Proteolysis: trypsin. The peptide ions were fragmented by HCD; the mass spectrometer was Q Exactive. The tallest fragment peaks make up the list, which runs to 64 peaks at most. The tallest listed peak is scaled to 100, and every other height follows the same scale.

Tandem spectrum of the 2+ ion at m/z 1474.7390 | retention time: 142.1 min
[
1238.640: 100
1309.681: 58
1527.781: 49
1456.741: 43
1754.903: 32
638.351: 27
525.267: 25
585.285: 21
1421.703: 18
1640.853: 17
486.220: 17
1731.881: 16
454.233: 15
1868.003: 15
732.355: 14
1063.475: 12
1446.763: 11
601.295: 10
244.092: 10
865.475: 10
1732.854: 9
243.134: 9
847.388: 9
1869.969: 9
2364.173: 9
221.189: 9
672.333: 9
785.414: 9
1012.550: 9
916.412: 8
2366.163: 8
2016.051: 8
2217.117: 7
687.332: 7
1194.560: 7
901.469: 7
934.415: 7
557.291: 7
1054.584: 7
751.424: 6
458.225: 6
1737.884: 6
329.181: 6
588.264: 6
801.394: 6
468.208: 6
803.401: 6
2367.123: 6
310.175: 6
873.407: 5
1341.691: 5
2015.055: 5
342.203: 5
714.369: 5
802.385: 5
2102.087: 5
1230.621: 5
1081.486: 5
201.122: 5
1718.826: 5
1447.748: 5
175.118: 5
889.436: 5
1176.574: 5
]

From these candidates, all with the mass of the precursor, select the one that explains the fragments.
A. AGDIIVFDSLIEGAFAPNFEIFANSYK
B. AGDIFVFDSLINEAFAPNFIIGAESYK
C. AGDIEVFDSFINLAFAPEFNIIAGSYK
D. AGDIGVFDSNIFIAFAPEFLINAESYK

Option C.

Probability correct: 99%
Matched peaks: {"IE internal": 243.134, "b3": 244.092, "y2": 310.175, "IAGS internal": 329.181, "IEV internal": 342.203, "y4": 454.233, "a5": 458.225, "b5-18": 468.208, "b5": 486.220, "y5": 525.267, "a6": 557.291, "b6": 585.285, "PEFNI internal": 601.295, "y6": 638.351, "b7": 732.355, "y7": 751.424, "b8": 847.388, "y8": 865.475, "b9-18": 916.412, "b9": 934.415, "y9": 1012.550, "b10-18": 1063.475, "b10": 1081.486, "b11-18": 1176.574, "b11": 1194.560, "y11": 1238.640, "y12": 1309.681, "b13": 1421.703, "y13": 1456.741, "y14": 1527.781, "y15": 1640.853, "y16-17": 1737.884, "y16": 1754.903, "y17": 1868.003, "y18": 2015.055, "y18 13C": 2016.051, "y19": 2102.087, "y20": 2217.117, "y21": 2364.173}